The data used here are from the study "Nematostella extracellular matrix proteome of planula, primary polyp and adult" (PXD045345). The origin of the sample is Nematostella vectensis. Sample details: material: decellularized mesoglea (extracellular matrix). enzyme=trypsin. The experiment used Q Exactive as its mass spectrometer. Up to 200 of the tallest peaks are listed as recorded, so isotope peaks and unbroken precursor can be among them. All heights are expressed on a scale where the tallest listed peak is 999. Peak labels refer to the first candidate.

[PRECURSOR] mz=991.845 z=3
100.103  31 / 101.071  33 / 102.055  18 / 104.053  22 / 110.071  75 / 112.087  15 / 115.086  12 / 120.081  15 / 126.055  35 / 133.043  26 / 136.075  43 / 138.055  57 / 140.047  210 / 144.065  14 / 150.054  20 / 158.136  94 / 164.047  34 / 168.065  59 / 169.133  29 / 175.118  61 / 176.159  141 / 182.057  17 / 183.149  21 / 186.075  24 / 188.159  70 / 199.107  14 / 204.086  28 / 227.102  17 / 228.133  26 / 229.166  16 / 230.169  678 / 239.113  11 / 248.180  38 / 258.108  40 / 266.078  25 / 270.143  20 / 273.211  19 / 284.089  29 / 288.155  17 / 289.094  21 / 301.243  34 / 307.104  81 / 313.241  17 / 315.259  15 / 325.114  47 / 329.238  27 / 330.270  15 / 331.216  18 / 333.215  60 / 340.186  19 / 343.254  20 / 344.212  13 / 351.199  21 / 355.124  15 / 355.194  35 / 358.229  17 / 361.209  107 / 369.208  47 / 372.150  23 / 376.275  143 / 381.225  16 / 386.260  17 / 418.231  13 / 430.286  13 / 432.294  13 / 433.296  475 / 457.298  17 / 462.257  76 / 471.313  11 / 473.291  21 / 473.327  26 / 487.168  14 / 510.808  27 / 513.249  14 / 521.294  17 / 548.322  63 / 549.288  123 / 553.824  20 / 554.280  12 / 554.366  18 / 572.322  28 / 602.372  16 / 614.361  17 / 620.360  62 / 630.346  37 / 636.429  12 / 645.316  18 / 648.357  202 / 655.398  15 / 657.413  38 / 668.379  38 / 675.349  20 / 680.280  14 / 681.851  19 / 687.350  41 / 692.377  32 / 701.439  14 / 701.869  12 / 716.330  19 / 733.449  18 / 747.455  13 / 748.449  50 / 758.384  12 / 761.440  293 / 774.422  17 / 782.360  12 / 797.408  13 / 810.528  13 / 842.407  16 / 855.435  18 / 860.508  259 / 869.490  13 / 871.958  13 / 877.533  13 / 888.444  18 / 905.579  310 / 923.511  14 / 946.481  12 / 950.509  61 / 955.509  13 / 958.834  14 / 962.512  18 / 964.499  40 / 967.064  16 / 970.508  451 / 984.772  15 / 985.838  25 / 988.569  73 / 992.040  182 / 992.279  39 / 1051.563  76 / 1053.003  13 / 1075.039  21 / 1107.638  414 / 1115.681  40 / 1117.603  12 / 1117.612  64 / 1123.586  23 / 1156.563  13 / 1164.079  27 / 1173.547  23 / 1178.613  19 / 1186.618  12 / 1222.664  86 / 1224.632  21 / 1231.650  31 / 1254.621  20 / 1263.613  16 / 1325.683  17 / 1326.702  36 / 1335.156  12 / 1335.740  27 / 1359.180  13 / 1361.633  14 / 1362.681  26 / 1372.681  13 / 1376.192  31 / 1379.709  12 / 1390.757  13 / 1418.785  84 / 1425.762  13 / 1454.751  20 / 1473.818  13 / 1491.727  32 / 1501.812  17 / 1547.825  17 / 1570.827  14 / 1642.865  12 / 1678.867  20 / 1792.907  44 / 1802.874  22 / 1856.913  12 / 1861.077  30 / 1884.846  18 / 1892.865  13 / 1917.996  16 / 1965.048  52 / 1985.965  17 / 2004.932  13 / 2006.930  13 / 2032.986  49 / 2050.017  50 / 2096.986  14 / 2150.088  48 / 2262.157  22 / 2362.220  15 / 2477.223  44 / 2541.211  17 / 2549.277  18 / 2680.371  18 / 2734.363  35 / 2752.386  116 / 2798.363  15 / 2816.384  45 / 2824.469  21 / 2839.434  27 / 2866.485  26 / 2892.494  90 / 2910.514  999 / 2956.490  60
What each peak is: 376.275 y1 +K[+229.1629], 433.296 y2 +G, 548.322 y3 +D, 905.579 y4 +K[+229.1629], 510.808 y5(2+) +D, 1107.638 y6 +S, 1222.664 y7 +D, 1335.740 y8 +L, 668.379 y8(2+), 1856.913 y12, 1985.965 y13 +E, 361.209 b1 +[+229.1629]-M, 462.257 b2 +T, 549.288 b3 +S, 648.357 b4 +V, 761.440 b5 +L, 860.508 b6 +V, 988.569 b7 +Q, 1117.612 b8 +E, 1231.650 b9 +N, 1362.681 b10 +M, 1491.727 b11 +E, 2541.211 b18, 1418.785 y9-CH4SO, 1547.825 y10-CH4SO, 797.408 y10-H2O(2+), 1678.867 y11-CH4SO, 1792.907 y12-CH4SO, 2050.017 y14-CH4SO, 2096.986 y14-NH3, 2262.157 y16-CH4SO, 630.346 b4-H2O, 1802.874 b14-CH4SO, 2004.932 b16-CH4SO, 2477.223 b18-CH4SO, 333.215 a1, 521.294 a3, 620.360 a4, 733.449 a5, 970.508 p-CH4SO(3+), 985.838 p-H2O(3+), 270.143 internal TSV-H2O, 288.155 internal TSV, 372.150 internal QEN, 675.349 internal DSDK[+229.1629], 101.071 imm. Q, 102.055 imm. E, 104.053 imm. M, 230.169 whole tag
Match: [+229.1629]-MTSVLVQENMEM[+15.9949]LDSDK[+229.1629]DGK[+229.1629]
Reliability: 0.95
Mods: a TMT 6/10/11-plex tag on the N-terminus, oxidation on M12, a TMT 6/10/11-plex tag on K17 and a TMT 6/10/11-plex tag on K20 | Formula: C116[13C]12H216N27[15N]3O43S3 | Explained intensity: 47% | Protein: Reticulocalbin-3 (NEMVEDRAFT_v1g138173, A7SYP9) | Residues: 144-163 | Species: Nematostella vectensis | Measured neutral mass: 2972.513 Da